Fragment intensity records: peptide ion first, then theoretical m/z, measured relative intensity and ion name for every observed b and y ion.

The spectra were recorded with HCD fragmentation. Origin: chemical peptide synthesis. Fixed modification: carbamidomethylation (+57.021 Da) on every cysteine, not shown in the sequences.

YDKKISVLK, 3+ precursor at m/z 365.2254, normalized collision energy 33
(147.113 100) y1|(260.197 79) y2|(279.098 14) b2|(280.194 1) y5^2|(324.689 2) b5^2|
(344.242 3) y6^2|(359.265 14) y3|(407.193 5) b3|(408.289 18) y7^2|(446.297 62) y4|
(465.803 15) y8^2|(535.287 7) b4|(559.381 37) y5|(648.372 4) b5|(687.476 41) y6|
(735.404 2) b6|(834.472 2) b7

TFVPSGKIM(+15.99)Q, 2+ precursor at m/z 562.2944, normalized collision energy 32
(147.076 12) y1|(249.123 100) b2|(294.112 6) y2|(348.192 8) b3|(388.702 40) y7^2|
(407.196 4) y3|(438.236 4) y8^2|(535.291 2) y4|(592.312 9) y5|(679.344 16) y6|
(776.397 92) y7|(875.466 8) y8

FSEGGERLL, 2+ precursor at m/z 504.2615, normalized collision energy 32
(132.102 10) y1|(235.108 27) b2|(401.287 9) y3|(587.351 19) y5|(644.373 91) y6|
(773.415 100) y7|(860.447 89) y8

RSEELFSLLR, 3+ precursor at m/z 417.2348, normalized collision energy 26
(175.119 19) y1|(201.147 1) y3^2|(244.140 2) b2|(244.663 4) y4^2|(251.616 2) b4^2|
(288.203 19) y2|(308.158 1) b5^2|(318.197 12) y5^2|(373.183 10) b3|(401.287 22) y3|
(425.209 2) b7^2|(488.319 100) y4|(502.226 86) b4|(503.782 2) y8^2|(538.293 2) b9^2|
(547.298 49) y9^2|(615.310 78) b5|(635.388 42) y5|(748.472 2) y6|(762.378 10) b6|
(849.410 2) b7

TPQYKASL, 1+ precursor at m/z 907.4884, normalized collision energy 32
(199.108 15) b2|(327.166 58) b3|(418.266 57) y4|(490.230 70) b4|(581.329 51) y5|
(618.325 64) b5|(689.362 100) b6|(709.388 13) y6|(776.394 33) b7|(806.441 18) y7

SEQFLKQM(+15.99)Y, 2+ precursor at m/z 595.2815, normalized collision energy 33
(182.081 37) y1|(217.082 100) b2|(329.117 25) y2|(345.140 73) b3|(349.681 3) y5^2|
(367.198 2) b6^2|(431.227 5) b7^2|(457.175 33) y3|(492.209 30) b4|(585.270 92) y4|
(605.293 14) b5|(698.354 69) y5|(845.423 48) y6|(861.446 23) b7|(973.481 11) y7|
(1008.482 4) b8

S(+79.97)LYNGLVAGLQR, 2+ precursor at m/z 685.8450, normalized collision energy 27
(175.119 6) y1|(281.090 10) b2|(303.178 11) y2|(416.262 4) y3|(444.153 21) b3|
(473.283 45) y4|(544.320 85) y5|(545.804 8) y10^2|(558.196 3) b4|(615.217 6) b5|
(643.389 80) y6|(756.473 19) y7|(813.494 61) y8|(927.537 100) y9|(1090.600 15) y10

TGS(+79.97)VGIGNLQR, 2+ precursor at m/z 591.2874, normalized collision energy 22
(159.076 5) b2|(175.119 11) y1|(303.178 11) y2|(326.075 11) b3|(350.709 1) y6^2|
(379.219 2) y7^2|(416.262 9) y3|(425.143 1) b4|(428.754 2) y8^2|(482.165 4) b5|
(512.253 5) y9^2|(530.305 11) y4|(540.763 1) y10^2|(587.326 100) y5|(595.249 3) b6|
(700.410 20) y6|(757.432 95) y7|(856.500 13) y8|(879.397 3) b9|(1023.498 3) y9

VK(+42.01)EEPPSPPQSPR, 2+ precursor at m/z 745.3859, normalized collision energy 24
(270.181 35) b2|(272.172 5) y2|(359.204 4) y3|(399.224 20) b3|(481.756 40) y9^2|
(528.266 50) b4|(584.315 3) y5|(625.319 2) b5|(681.368 32) y6|(695.852 5) y12^2|
(768.400 1) y7|(809.404 15) b7|(865.453 11) y8|(962.505 100) y9|(1091.548 16) y10|
(1131.568 2) b10|(1218.600 4) b11|(1220.591 30) y11

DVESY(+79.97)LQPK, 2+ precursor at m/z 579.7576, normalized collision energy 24
(147.113 4) y1|(215.103 82) b2|(244.166 50) y2|(344.145 25) b3|(372.224 12) y3|
(408.189 5) y6^2|(431.177 4) b4|(472.710 61) y7^2|(485.308 14) y4|(522.244 6) y8^2|
(674.207 4) b5|(728.338 20) y5|(787.291 5) b6|(815.370 100) y6|(915.350 6) b7|
(944.412 81) y7

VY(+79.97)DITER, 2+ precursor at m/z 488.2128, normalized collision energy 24
(175.119 13) y1|(304.162 10) y2|(343.105 50) b2|(405.209 46) y3|(458.132 44) b3|
(518.293 24) y4|(571.216 10) b4|(633.320 100) y5|(672.264 2) b5|(876.350 99) y6

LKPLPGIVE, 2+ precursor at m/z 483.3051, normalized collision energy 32
(148.060 100) y1|(242.186 25) b2|(247.129 72) y2|(303.702 2) b6^2|(339.239 24) b3|
(360.244 4) b7^2|(417.234 2) y4|(452.323 6) b4|(514.287 68) y5|(549.376 6) b5|
(606.397 45) b6|(627.371 4) y6|(719.481 66) b7|(724.424 12) y7|(818.550 11) b8|
(852.519 7) y8